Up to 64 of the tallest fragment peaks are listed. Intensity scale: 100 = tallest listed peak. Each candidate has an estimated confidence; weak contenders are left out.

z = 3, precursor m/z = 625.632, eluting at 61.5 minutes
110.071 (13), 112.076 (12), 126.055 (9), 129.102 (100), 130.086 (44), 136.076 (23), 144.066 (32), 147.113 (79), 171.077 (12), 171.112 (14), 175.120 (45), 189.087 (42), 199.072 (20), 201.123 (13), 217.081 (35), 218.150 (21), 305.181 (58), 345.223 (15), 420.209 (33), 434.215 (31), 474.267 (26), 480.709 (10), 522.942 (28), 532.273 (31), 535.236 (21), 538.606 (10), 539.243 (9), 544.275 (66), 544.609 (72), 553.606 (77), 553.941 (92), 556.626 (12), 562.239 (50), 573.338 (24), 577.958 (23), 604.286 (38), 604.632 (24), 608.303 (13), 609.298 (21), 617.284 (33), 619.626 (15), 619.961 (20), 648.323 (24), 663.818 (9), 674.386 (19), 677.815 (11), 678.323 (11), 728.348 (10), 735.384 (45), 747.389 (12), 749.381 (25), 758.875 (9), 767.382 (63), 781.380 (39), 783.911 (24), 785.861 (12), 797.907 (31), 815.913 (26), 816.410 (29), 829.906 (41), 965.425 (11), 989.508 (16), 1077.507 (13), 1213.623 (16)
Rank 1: not identified

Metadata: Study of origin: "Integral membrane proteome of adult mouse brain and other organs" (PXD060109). Sample origin: Mus musculus. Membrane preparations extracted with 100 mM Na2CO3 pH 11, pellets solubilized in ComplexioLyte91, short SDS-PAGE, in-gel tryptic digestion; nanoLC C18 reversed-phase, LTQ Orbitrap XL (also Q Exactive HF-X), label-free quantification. Recorded for this sample: genotype: wild type; material: skeletal muscle; extract: integral membrane fraction (carbonate-extracted); time: adult. Digest: trypsin.